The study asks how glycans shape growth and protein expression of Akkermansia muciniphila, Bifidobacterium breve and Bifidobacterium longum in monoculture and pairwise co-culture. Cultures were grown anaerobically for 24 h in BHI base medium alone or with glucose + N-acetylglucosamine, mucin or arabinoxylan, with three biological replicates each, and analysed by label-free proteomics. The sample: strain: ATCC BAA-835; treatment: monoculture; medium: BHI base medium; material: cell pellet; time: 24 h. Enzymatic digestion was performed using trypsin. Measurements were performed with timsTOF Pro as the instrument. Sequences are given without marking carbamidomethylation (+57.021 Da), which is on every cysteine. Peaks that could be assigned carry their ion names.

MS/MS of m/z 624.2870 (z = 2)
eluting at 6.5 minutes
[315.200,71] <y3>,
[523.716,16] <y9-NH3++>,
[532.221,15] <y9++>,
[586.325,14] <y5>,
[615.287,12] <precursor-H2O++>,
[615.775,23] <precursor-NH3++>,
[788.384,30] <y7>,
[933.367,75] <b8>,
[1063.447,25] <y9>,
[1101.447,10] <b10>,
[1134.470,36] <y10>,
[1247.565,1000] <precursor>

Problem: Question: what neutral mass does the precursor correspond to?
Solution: The calculation (m/z − 1.00728) × 2 returns 1246.559 Da.

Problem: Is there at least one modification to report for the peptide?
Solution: No modification to report.

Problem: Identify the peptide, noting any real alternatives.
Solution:
#1 LADCSDRDPAK | very high, 99%

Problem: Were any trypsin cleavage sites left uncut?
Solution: Missed cleavages: 1; C-terminal to R7.

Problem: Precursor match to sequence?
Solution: Calculated m/z 624.2879 implies an error of -1.4 ppm.

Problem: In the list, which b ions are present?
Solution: b8 and b10.